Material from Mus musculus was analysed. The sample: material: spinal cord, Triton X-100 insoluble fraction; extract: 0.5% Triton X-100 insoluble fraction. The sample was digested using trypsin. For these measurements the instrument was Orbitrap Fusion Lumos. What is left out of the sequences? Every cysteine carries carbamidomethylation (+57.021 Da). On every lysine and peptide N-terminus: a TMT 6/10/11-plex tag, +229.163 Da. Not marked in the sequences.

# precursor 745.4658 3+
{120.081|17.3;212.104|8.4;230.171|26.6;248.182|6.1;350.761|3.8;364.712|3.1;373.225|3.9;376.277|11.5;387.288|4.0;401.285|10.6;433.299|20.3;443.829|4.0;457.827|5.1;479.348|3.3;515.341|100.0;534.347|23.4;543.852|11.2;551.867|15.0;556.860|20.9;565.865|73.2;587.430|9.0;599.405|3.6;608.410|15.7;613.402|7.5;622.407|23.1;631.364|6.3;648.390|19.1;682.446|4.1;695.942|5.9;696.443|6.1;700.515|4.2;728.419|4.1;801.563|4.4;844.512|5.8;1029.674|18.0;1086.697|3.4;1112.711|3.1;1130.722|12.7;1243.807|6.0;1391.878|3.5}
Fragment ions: 120.081 is imm F; 212.104 is int. PN; 230.171 is tag ion; 350.761 is b2²⁺; 364.712 is y5-NH3²⁺; 373.225 is y5²⁺; 376.277 is y1; 401.285 is b3²⁺; 433.299 is y2; 457.827 is b4²⁺; 515.341 is b5²⁺; 534.347 is y3; 556.860 is b6-H2O²⁺; 565.865 is b6²⁺; 587.430 is b1; 613.402 is b7-H2O²⁺; 622.407 is b7²⁺; 631.364 is y4-NH3; 648.390 is y4; 695.942 is b8²⁺; 696.443 is b8²⁺ iso1; 700.515 is b2; 728.419 is y5-NH3; 801.563 is b3; 844.512 is y6; 1029.674 is b5; 1112.711 is b6-H2O; 1130.722 is b6; 1243.807 is b7
Assignment: KLTLDTIFVPNTGK
Probability correct: 99%
Modified residues: only the fixed ones; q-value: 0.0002; Organism: Mus musculus; Specificity: one end was not made by the enzyme; Residues whose order the peaks leave open: none